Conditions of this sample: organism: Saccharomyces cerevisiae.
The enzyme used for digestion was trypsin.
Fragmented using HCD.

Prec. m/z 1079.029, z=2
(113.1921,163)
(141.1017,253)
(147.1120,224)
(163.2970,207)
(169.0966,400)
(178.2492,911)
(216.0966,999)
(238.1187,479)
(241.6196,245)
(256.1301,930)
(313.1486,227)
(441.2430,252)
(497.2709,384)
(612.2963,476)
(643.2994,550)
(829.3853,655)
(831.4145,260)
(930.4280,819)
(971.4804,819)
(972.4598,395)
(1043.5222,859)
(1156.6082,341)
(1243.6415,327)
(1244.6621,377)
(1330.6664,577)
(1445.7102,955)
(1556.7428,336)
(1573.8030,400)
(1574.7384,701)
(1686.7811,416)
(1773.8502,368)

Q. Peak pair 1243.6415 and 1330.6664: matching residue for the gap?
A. The peaks are 87.0249 apart, matching serine (S) with residue mass 87.0320.

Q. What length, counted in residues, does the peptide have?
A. Residue count: 19.

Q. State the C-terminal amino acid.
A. That is lysine (K).

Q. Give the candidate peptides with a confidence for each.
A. SQPASLQDSSILTWSDFFK
Certainty: secure, 99%

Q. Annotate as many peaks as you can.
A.
* 147.11 = y1
* 441.24 = y3
* 643.30 = y5
* 829.39 = y6
* 930.43 = y7
* 1043.52 = y8
* 1156.61 = y9
* 1243.64 = y10
* 1330.67 = y11
* 1445.71 = y12
* 1773.85 = y15
* 971.48 = y17^2+
* 216.10 = b2
* 313.15 = b3
* 1556.74 = y13-NH3
* 141.10 = internal PA-CO
* 169.10 = internal PA
* 238.12 = internal PAS-H2O
* 256.13 = internal PAS
* 497.27 = internal PASLQ
* 612.30 = internal PASLQD

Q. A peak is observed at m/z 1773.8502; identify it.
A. m/z 1773.8502 is due to y15, that is, the last 15 residues (SLQDSSILTWSDFFK), charge 1+.